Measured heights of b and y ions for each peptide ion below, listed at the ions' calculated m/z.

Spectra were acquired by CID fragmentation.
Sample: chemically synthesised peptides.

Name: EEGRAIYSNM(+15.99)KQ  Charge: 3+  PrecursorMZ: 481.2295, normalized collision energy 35
147.076/73 (y1)
259.092/29 (b2)
268.628/15 (y4++)
275.171/29 (y2)
312.145/176 (y5++)
393.676/500 (y6++)
410.203/29 (b7++)
422.207/88 (y3)
450.218/73 (y7++)
453.719/235 (b8++)
472.215/338 (b4)
536.250/162 (y4)
584.259/118 (b10++)
592.298/132 (y10++)
623.282/999 (y5)
648.306/470 (b11++)
656.336/59 (b6)
786.345/426 (y6)

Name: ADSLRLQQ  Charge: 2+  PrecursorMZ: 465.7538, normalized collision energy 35
147.076/294 (y1)
187.071/147 (b2)
274.103/88 (b3)
275.135/118 (y2)
372.722/441 (y6++)
387.187/59 (b4)
388.219/206 (y3)
392.719/118 (b7++)
430.235/59 (y7++)
543.289/235 (b5)
544.320/382 (y4)
656.373/294 (b6)
657.404/206 (y5)
744.436/353 (y6)
784.431/999 (b7)

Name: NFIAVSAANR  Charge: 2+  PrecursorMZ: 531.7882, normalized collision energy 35
175.119/40 (y1)
262.119/280 (b2)
289.162/80 (y2)
360.199/220 (y3)
375.203/599 (b3)
401.233/60 (y8++)
431.236/659 (y4)
446.240/300 (b4)
474.767/40 (y9++)
518.268/669 (y5)
545.308/280 (b5)
617.337/460 (y6)
632.340/380 (b6)
688.374/999 (y7)
703.377/140 (b7)
774.414/70 (b8)
801.458/709 (y8)
888.457/20 (b9)

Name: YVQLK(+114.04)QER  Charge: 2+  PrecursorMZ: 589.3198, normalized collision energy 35
175.119/80 (y1)
263.139/340 (b2)
304.162/210 (y2)
337.683/40 (y4++)
391.198/649 (b3)
394.225/10 (y5++)
432.220/739 (y3)
458.254/589 (y6++)
504.282/240 (b4)
507.788/210 (y7++)
674.358/869 (y4)
746.420/350 (b5)
787.442/979 (y5)
874.478/140 (b6)
915.501/999 (y6)
1003.521/180 (b7)
1014.569/20 (y7)

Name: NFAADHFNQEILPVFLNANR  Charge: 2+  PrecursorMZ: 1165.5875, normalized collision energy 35
360.199/20 (y3)
474.242/70 (y4)
519.220/10 (b5)
578.846/20 (y10++)
587.326/60 (y5)
643.367/20 (y11++)
644.291/20 (b11++)
656.279/90 (b6)
700.833/10 (b12++)
734.394/170 (y6)
749.360/20 (b13++)
764.418/20 (y13++)
798.894/10 (b14++)
803.347/120 (b7)
833.463/50 (y7)
872.428/20 (b15++)
906.481/240 (y15++)
917.390/80 (b8)
930.516/999 (y8)
963.995/80 (y16++)
985.992/30 (b17++)
999.513/100 (y17++)
1035.032/180 (y18++)
1043.600/390 (y9)
1045.449/110 (b9)
1078.532/100 (b19++)
1108.566/110 (y19++)
1156.684/430 (y10)
1174.491/70 (b10)
1285.726/120 (y11)
1287.575/310 (b11)
1400.659/579 (b12)
1413.785/90 (y12)
1497.712/20 (b13)
1527.828/220 (y13)
1596.781/110 (b14)
1674.896/170 (y14)
1743.849/30 (b15)
1811.955/30 (y15)
1856.933/30 (b16)
1926.982/10 (y16)

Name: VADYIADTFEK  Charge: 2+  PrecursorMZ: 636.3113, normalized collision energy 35
276.155/30 (y2)
286.140/120 (b3)
423.224/70 (y3)
449.203/160 (b4)
524.271/140 (y4)
551.259/30 (y9++)
562.287/490 (b5)
586.777/20 (y10++)
710.336/999 (y6)
748.351/80 (b7)
823.420/450 (y7)
849.399/30 (b8)
986.483/180 (y8)
996.467/30 (b9)
1101.510/460 (y9)
1125.510/100 (b10)
1172.547/50 (y10)

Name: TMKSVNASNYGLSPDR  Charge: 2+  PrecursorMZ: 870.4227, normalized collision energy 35
361.190/36 (b3)
387.199/291 (y3)
448.222/109 (b4)
461.225/36 (y8++)
467.227/36 (b9++)
474.231/418 (y4)
504.741/54 (y9++)
547.291/127 (b5)
577.269/36 (b11++)
587.315/91 (y5)
597.281/91 (y11++)
644.336/454 (y6)
646.815/91 (y12++)
661.334/54 (b6)
690.331/91 (y13++)
725.853/73 (b14++)
732.371/254 (b7)
754.379/944 (y14++)
783.367/36 (b15++)
807.400/327 (y7)
819.403/236 (b8)
819.899/36 (y15++)
921.442/218 (y8)
933.446/145 (b9)
1008.474/509 (y9)
1079.512/527 (y10)
1096.509/73 (b10)
1153.531/54 (b11)
1193.555/999 (y11)
1266.615/309 (b12)
1292.623/381 (y12)
1353.647/145 (b13)
1379.655/636 (y13)
1450.699/36 (b14)
1507.750/54 (y14)
1565.726/109 (b15)

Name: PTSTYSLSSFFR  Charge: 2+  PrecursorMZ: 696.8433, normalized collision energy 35
199.108/20 (b2)
286.140/30 (b3)
322.187/60 (y2)
387.187/50 (b4)
469.256/90 (y3)
503.753/20 (y8++)
550.251/140 (b5)
554.277/20 (y9++)
556.288/300 (y4)
597.793/30 (y10++)
637.283/150 (b6)
643.320/679 (y5)
648.317/90 (y11++)
750.367/60 (b7)
756.404/360 (y6)
837.399/60 (b8)
843.436/999 (y7)
924.431/30 (b9)
1006.499/430 (y8)
1071.499/40 (b10)
1107.547/200 (y9)
1194.579/539 (y10)
1218.568/30 (b11)
1295.627/110 (y11)

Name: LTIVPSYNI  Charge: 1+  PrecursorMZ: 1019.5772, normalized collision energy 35
409.208/20 (y3)
427.292/10 (b4)
593.293/999 (y5)
611.376/10 (b6)
692.361/140 (y6)
774.440/120 (b7)
805.445/40 (y7)
888.483/120 (b8)

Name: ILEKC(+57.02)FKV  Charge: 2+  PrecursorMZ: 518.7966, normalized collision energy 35
227.175/170 (b2)
242.660/40 (b4++)
246.181/40 (y2)
277.144/20 (y4++)
341.191/30 (y5++)
356.218/60 (b3)
393.250/20 (y3)
396.210/10 (b6++)
405.713/100 (y6++)
460.257/999 (b7++)
462.255/360 (y7++)
484.313/40 (b4)
553.280/50 (y4)
644.344/20 (b5)
681.375/80 (y5)
791.412/150 (b6)
810.418/310 (y6)
919.507/180 (b7)
923.502/30 (y7)

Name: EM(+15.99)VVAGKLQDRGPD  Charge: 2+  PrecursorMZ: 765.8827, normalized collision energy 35
376.154/83 (b3)
422.733/166 (b8++)
444.220/583 (y4)
475.222/83 (b4)
486.763/333 (b9++)
493.257/83 (y9++)
528.775/166 (y10++)
546.259/83 (b5)
559.247/250 (y5)
578.309/250 (y11++)
603.281/250 (b6)
622.327/166 (b11++)
627.844/416 (y12++)
650.838/166 (b12++)
687.306/250 (y6)
699.364/500 (b13++)
701.361/500 (y13++)
731.376/166 (b7)
800.390/666 (y7)
928.485/333 (y8)
972.518/166 (b9)
985.506/999 (y9)
1056.543/833 (y10)
1087.545/250 (b10)
1155.612/333 (y11)

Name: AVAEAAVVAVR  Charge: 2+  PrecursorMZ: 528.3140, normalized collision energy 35
171.113/150 (b2)
175.119/130 (y1)
242.150/120 (b3)
272.184/100 (y5++)
274.187/559 (y2)
343.221/110 (y7++)
345.224/819 (y3)
371.193/220 (b4)
407.743/10 (y8++)
442.230/410 (b5)
443.261/360 (y9++)
444.293/999 (y4)
492.795/40 (y10++)
513.267/410 (b6)
543.361/709 (y5)
612.335/719 (b7)
614.398/919 (y6)
685.436/699 (y7)
711.404/609 (b8)
782.441/679 (b9)
814.478/330 (y8)
881.509/260 (b10)
885.515/969 (y9)